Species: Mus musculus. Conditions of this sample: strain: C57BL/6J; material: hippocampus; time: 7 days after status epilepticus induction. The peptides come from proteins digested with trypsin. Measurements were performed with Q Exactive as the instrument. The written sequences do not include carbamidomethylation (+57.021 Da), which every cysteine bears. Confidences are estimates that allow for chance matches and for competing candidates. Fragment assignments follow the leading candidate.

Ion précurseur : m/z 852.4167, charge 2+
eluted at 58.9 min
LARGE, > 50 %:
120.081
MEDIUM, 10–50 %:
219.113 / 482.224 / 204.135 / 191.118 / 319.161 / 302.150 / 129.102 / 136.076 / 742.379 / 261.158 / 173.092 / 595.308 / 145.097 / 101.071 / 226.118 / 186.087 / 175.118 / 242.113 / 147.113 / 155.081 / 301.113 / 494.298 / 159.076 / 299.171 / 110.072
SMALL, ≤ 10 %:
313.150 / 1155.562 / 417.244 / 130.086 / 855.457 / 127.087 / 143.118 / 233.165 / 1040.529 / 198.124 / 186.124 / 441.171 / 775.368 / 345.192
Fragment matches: {"147.11": "y1 +K", "204.14": "y2 +G", "319.16": "y3 +D", "482.22": "y4 +Y", "595.31": "y5 +I", "742.38": "y6 +F", "855.46": "y7 +I", "1040.53": "y9 +GQ", "1155.56": "y10 +D", "219.11": "b2 +FA", "129.10": "y1-H2O", "130.09": "y1-NH3", "186.12": "y2-H2O", "302.15": "b3-H2O", "191.12": "a2", "145.10": "internal AT-CO", "155.08": "internal AT-H2O", "159.08": "internal AS", "173.09": "internal AT", "186.09": "internal GQ", "233.17": "internal IF-CO", "261.16": "internal IF", "299.17": "internal GQI", "301.11": "internal DGQ", "101.07": "imm. Q", "120.08": "imm. F", "136.08": "imm. Y"}
Potential peptides:
1) FATASADGQIFIYDGK | near certain
Modifications: none
Error: -0.8 ppm
Cleavages seen: 10 of 15
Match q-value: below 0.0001
Protein match: WD repeat-containing protein 1 (Wdr1, O88342)
Location: 204-219
Measured neutral mass: 1702.819 Da